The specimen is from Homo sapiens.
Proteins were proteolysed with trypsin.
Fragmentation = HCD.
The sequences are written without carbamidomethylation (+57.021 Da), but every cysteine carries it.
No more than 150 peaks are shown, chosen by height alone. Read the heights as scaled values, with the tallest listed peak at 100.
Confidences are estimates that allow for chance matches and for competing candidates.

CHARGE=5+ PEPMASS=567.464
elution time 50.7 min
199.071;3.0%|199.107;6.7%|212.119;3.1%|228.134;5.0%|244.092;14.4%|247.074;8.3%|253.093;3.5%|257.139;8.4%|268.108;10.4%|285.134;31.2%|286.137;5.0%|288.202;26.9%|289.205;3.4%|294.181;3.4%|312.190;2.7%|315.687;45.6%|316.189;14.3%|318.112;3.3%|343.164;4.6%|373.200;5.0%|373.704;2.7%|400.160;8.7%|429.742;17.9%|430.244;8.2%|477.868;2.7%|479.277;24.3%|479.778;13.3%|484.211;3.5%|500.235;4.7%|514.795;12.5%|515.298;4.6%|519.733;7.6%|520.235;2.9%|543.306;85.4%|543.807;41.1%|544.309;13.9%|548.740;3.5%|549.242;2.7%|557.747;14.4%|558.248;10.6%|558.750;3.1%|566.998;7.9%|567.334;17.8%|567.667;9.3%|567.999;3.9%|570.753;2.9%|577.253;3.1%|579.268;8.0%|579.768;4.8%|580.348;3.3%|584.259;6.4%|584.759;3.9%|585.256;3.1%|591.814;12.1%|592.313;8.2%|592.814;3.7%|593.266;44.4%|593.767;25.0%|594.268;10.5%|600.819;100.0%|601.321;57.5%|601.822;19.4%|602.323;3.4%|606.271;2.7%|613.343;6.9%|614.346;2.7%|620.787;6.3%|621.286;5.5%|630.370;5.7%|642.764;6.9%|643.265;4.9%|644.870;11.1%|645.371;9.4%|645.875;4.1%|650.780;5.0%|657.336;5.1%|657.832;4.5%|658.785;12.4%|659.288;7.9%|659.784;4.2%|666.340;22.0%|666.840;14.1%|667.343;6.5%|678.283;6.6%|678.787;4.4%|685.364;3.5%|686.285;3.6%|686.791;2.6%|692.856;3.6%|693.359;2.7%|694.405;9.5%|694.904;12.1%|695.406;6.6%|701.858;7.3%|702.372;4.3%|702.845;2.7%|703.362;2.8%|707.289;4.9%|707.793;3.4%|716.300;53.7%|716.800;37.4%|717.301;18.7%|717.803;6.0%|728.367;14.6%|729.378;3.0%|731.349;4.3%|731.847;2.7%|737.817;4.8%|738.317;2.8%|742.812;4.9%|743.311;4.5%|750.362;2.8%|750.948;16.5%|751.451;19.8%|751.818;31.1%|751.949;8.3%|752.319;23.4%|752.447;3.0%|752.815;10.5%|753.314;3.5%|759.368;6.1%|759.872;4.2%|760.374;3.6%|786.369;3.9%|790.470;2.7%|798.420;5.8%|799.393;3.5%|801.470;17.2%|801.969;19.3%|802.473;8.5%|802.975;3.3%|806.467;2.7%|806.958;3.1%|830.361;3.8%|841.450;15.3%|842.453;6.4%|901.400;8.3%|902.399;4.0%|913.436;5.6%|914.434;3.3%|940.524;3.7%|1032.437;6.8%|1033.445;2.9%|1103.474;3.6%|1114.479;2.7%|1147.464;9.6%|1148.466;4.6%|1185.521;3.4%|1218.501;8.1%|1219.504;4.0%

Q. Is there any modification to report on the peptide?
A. None to report.

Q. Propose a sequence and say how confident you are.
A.
#1 FHDKRDAEDAMDAMDGAVLDGRELR (prob. 99%)

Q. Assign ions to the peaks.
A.
228.13 int. GAV
244.09 int. DGA
247.07 int. MD
253.09 int. HD
257.14 a2
285.13 b2
286.14 int. LDG
288.20 y2
289.21 y2 iso1
315.69 y5(2+)
316.19 y5(2+) iso1
318.11 int. DAM
373.20 y6(2+)
373.70 y6(2+) iso1
400.16 b3
429.74 y7(2+)
430.24 y7(2+) iso1
477.87 b12(3+)
479.28 y8(2+)
479.78 y8(2+) iso1
500.24 b8(2+)
514.80 y9(2+)
515.30 y9(2+) iso1
543.31 y10(2+)
543.81 y10(2+) iso1
544.31 y10(2+) iso2
548.74 b9-H2O(2+)
549.24 b9-H2O(2+) iso1
557.75 b9(2+)
558.25 b9(2+) iso1
558.75 b9(2+) iso2
584.26 b10-H2O(2+)
584.76 b10-H2O(2+) iso1
585.26 b10-H2O(2+) iso2
591.81 y11-H2O(2+)
592.31 y11-H2O(2+) iso1
592.81 y11-H2O(2+) iso2
593.27 b10(2+)
593.77 b10(2+) iso1
594.27 b10(2+) iso2
600.82 y11(2+)
601.32 y11(2+) iso1
601.82 y11(2+) iso2
602.32 y11(2+) iso3
613.34 y5-NH3
614.35 y5-NH3 iso1
630.37 y5
657.34 y12-H2O(2+)
657.83 y12-H2O(2+) iso1
658.79 b11(2+)
659.29 b11(2+) iso1
659.78 b11(2+) iso2
666.34 y12(2+)
666.84 y12(2+) iso1
667.34 y12(2+) iso2
692.86 y13-H2O(2+)
693.36 y13-H2O(2+) iso1
701.86 y13(2+)
707.29 b12-H2O(2+)
707.79 b12-H2O(2+) iso1
716.30 b12(2+)
716.80 b12(2+) iso1
717.30 b12(2+) iso2
717.80 b12(2+) iso3
728.37 y6-NH3
742.81 b13-H2O(2+)
743.31 b13-H2O(2+) iso1
750.36 y14-H2O(2+)
751.82 b13(2+)
752.32 b13(2+) iso1
752.82 b13(2+) iso2
753.31 b13(2+) iso3
759.37 y14(2+)
759.87 y14(2+) iso1
760.37 y14(2+) iso2
841.45 y7-NH3
842.45 y7-NH3 iso1
940.52 y8-NH3
1114.48 b9
1185.52 b10

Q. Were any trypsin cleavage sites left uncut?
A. 3, located after K4, R5 and R22.